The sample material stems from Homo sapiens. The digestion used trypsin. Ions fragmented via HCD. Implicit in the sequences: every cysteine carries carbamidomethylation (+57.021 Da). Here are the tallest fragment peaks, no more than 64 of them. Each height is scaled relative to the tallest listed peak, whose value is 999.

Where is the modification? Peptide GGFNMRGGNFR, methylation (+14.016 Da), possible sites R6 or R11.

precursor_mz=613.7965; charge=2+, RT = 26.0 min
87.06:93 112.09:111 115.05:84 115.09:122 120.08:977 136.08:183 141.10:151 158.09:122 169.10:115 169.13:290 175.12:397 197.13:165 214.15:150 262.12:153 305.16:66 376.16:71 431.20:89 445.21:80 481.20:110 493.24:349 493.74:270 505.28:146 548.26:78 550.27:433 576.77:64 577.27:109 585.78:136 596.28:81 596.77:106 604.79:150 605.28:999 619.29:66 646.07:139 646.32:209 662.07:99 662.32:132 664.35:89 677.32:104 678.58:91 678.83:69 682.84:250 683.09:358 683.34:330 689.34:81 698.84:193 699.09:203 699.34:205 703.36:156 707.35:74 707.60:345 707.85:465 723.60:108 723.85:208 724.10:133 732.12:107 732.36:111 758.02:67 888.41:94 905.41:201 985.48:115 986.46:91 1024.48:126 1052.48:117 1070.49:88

Answer: R6 (GGFNMR[+14.0157]GGNFR). Ion(s) y1 at 175.12, y4 at 493.24 and y5 at 550.27: match for R6, no match for R11.

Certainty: 99%
Interpreted peaks:
175.12  y1
493.24  y4
550.27  y5
115.05  b2
262.12  b3
376.16  b4
677.32  b6
905.41  b9
1052.48  b10
158.09  y1-NH3
305.16  y2-NH3
703.36  y6-NH3
548.26  y9-NH3²⁺
576.77  y10-NH3²⁺
87.06  a2
1024.48  a10
604.79  p-H2O²⁺
605.28  p-NH3²⁺
112.09  imm(R-NH3)
120.08  imm(F)